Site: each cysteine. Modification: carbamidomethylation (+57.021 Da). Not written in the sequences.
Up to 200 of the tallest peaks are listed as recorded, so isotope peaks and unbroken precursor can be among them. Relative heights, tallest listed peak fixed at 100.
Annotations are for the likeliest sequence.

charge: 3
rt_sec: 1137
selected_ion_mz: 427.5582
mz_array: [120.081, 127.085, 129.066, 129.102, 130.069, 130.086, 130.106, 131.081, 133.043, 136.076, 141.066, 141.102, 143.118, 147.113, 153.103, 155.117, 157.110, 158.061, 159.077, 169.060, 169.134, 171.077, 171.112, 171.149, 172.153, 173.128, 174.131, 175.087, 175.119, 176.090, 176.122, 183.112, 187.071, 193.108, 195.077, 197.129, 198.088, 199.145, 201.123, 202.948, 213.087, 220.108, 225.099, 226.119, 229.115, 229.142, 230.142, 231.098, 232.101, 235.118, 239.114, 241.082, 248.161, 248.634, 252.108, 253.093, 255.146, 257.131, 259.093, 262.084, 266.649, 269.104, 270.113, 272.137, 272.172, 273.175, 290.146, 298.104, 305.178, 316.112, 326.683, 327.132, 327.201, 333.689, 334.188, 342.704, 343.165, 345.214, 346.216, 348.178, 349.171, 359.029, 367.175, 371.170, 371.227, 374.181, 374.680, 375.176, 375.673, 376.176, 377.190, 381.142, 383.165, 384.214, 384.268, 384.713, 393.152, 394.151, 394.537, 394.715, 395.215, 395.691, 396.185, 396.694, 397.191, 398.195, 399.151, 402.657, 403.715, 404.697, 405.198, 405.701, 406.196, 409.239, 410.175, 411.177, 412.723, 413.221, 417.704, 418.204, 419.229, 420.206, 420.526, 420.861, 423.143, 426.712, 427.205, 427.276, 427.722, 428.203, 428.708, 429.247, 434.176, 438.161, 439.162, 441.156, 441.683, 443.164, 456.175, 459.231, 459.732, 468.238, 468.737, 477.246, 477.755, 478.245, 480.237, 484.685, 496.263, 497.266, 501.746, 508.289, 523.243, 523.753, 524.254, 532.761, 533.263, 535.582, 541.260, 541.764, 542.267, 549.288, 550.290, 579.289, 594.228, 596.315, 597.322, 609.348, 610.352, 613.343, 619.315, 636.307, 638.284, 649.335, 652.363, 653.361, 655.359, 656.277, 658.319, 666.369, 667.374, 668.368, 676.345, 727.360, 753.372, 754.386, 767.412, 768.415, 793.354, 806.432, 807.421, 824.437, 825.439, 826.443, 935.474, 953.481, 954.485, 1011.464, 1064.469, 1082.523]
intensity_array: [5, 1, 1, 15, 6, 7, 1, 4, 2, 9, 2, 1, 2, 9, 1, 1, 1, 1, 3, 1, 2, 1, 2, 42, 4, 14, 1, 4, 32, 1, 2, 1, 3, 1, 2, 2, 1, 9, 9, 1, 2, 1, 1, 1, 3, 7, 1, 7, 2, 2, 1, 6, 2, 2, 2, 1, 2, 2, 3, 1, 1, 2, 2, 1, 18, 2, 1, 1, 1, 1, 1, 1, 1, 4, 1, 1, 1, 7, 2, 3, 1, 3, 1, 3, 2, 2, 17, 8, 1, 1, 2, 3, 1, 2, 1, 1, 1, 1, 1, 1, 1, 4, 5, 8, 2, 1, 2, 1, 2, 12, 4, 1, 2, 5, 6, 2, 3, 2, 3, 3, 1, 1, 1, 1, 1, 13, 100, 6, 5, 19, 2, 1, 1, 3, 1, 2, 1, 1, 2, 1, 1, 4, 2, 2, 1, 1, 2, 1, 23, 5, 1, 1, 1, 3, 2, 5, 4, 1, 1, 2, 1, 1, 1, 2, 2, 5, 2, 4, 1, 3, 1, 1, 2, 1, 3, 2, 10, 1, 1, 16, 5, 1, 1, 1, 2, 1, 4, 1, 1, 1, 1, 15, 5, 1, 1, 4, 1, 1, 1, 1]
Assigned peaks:
mz,ion
175.119,y_1
272.172,y_2
496.263,y_4
248.634,y_4^2
609.348,y_5
305.178,y_5^2
666.369,y_6
333.689,y_6^2
767.412,y_7
384.214,y_7^2
824.437,y_8
412.723,y_8^2
953.481,y_9
477.246,y_9^2
1082.523,y_10
541.764,y_10^2
394.537,y_11^3
199.145,b_2
157.110,y_1-H2O
255.146,y_2-NH3
806.432,y_8-H2O
403.715,y_8-H2O^2
935.474,y_9-H2O
468.238,y_9-H2O^2
532.761,y_10-H2O^2
171.149,a_2
131.081,GT-CO internal
141.066,GT-H2O internal
143.118,GI-CO internal
159.077,GT internal
169.060,EG-H2O internal
171.112,GI internal
173.128,IS-CO internal
183.112,IS-H2O internal
187.071,EG internal
201.123,IS internal
225.099,SH internal
231.098,EE-CO internal
235.118,HP internal
241.082,EE-H2O internal
259.093,EE internal
298.104,EEG-H2O internal
316.112,EEG internal
172.153,a_2 13C
174.131,IS-CO internal 13C
176.122,y_1 13C
232.101,EE-CO internal 13C
273.175,y_2 13C
334.188,y_6^2 13C
384.713,y_7^2 13C
413.221,y_8^2 13C
468.737,y_9-H2O^2 13C
497.266,y_4 13C
533.263,y_10-H2O^2 13C
542.267,y_10^2 13C
610.352,y_5 13C
667.374,y_6 13C
768.415,y_7 13C
825.439,y_8 13C
826.443,y_8 13C2
954.485,y_9 13C
Possible identities:
- VVEEGTGISHPR - confident, 99%
Chemical formula: C54H89N17O19
Monoisotopic mass: 1279.6521 Da
Mass error: +0.6 ppm
Backbone bonds with an ion: 10 of 11
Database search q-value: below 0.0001
Organism: Dicentrarchus labrax
Neutral mass: 1279.653 Da
Order not fixed by the main ion series: S9-H10

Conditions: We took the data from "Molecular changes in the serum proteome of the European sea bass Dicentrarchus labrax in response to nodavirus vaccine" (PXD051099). The sample was obtained from Dicentrarchus labrax. Recorded for this sample: material: blood serum. Peptides were produced with trypsin as the protease. Instrument: Orbitrap Exploris 480.